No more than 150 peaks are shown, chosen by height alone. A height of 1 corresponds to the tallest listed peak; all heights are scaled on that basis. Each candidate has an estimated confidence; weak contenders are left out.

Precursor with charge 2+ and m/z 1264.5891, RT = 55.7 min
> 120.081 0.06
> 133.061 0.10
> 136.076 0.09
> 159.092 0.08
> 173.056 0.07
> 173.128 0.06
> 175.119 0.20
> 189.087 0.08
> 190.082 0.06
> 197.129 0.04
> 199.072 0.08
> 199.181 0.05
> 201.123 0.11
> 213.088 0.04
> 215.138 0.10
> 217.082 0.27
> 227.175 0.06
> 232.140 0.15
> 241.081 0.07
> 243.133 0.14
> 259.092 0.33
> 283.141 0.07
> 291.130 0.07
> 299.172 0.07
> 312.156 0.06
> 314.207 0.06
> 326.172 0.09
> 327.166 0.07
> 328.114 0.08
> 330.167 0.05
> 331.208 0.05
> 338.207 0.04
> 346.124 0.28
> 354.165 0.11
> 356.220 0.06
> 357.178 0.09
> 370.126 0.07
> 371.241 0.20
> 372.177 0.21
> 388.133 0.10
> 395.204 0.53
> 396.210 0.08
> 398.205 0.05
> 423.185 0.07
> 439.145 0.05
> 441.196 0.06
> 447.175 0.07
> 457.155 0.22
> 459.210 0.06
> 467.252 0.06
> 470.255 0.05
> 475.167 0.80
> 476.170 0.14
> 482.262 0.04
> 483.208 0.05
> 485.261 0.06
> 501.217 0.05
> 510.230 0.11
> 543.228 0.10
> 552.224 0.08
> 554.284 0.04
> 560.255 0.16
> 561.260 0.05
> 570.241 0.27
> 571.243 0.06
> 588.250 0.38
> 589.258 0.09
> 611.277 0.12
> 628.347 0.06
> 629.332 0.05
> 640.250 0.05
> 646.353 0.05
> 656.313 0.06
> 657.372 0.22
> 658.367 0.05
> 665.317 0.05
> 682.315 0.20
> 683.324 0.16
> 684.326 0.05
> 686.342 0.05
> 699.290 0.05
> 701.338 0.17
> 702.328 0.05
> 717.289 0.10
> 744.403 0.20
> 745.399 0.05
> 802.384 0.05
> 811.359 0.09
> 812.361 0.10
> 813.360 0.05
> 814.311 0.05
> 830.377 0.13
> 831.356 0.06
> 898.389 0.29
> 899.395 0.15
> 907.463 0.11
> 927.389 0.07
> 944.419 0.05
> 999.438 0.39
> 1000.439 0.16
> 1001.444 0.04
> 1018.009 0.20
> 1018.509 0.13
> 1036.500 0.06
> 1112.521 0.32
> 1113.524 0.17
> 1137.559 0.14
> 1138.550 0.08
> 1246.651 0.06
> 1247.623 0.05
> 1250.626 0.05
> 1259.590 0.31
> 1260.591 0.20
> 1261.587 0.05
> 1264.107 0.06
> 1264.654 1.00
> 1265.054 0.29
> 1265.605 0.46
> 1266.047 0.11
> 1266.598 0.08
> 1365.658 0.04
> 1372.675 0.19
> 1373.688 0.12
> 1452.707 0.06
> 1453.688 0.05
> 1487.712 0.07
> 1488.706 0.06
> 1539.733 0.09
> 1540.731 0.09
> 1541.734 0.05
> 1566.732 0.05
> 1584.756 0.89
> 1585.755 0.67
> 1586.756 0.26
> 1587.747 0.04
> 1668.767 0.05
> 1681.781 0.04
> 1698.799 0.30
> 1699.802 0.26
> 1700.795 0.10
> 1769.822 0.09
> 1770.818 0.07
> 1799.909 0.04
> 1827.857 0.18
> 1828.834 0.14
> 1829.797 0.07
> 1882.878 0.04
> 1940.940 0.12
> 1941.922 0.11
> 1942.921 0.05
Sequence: SEEEILENPDLFLTSEATDYGR
Assignment confidence: 99%
Lower-ranked matches: none in contention
Mods: none | Elemental formula: C109H166N26O43 | Monoisotopic mass: 2527.1602 Da | Matched intensity: 64% | Bond coverage: 20 of 21 | Source protein: Reticulocalbin-2 (RCN2, Q14257) | Residues: 284-305 | Taxon: Homo sapiens | Order taken from the database: S1-E2
Interpreted peaks:
* 120.081 = immonium F
* 136.076 = immonium Y
* 175.119 = y1
* 189.087 = a2
* 197.129 = internal LT-H2O
* 199.072 = b2-H2O
* 199.181 = internal IL-CO
* 213.088 = internal PD
* 215.138 = internal LT
* 217.082 = b2
* 227.175 = internal IL
* 232.140 = y2
* 241.081 = internal EE-H2O
* 243.133 = internal EI
* 259.092 = internal EE
* 326.172 = internal PDL
* 328.114 = b3-H2O
* 338.207 = internal EIL-H2O
* 346.124 = b3
* 354.165 = internal EEI-H2O
* 356.220 = internal EIL
* 357.178 = internal LEN
* 370.126 = internal EEE-H2O
* 372.177 = internal EEI
* 388.133 = internal EEE
* 395.204 = y3
* 396.210 = y3 isotope
* 447.175 = a4
* 457.155 = b4-H2O
* 475.167 = b4
* 476.170 = b4 isotope
* 485.261 = internal EEIL
* 501.217 = internal EEEI
* 510.230 = y4
* 560.255 = a5
* 561.260 = a5 isotope
* 570.241 = b5-H2O
* 571.243 = b5-H2O isotope
* 588.250 = b5
* 589.258 = b5 isotope
* 611.277 = y5
* 682.315 = y6
* 683.324 = y6 isotope
* 684.326 = y6 2nd isotope
* 701.338 = b6
* 802.384 = a7
* 811.359 = y7
* 812.361 = b7-H2O
* 813.360 = b7-H2O isotope
* 830.377 = b7
* 898.389 = y8
* 899.395 = y8 isotope
* 927.389 = b8-NH3
* 944.419 = b8
* 999.438 = y9
* 1000.439 = y9 isotope
* 1001.444 = y9 2nd isotope
* 1112.521 = y10
* 1113.524 = y10 isotope
* 1259.590 = y11
* 1260.591 = y11 isotope
* 1261.587 = y11 2nd isotope
* 1372.675 = y12
* 1373.688 = y12 isotope
* 1487.712 = y13
* 1488.706 = y13 isotope
* 1566.732 = y14-H2O
* 1584.756 = y14
* 1585.755 = y14 isotope
* 1586.756 = y14 2nd isotope
* 1587.747 = y14 3rd isotope
* 1681.781 = y15-NH3
* 1698.799 = y15
* 1699.802 = y15 isotope
* 1700.795 = y15 2nd isotope
* 1828.834 = b16-H2O

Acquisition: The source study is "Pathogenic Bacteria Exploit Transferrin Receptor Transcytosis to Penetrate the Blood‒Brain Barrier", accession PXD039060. Sample from Homo sapiens. The study asks how meningitis-causing bacteria (NMEC, GBS and SPN) cross the blood-brain barrier, testing whether bacteria-containing vesicles fuse with transferrin receptor vesicles to allow transcytosis in human brain microvascular endothelial cells. Bacteria-containing vesicles were isolated magnetically from infected cells for proteomic analysis. Protease: trypsin. Setup: Q Exactive HF, HCD.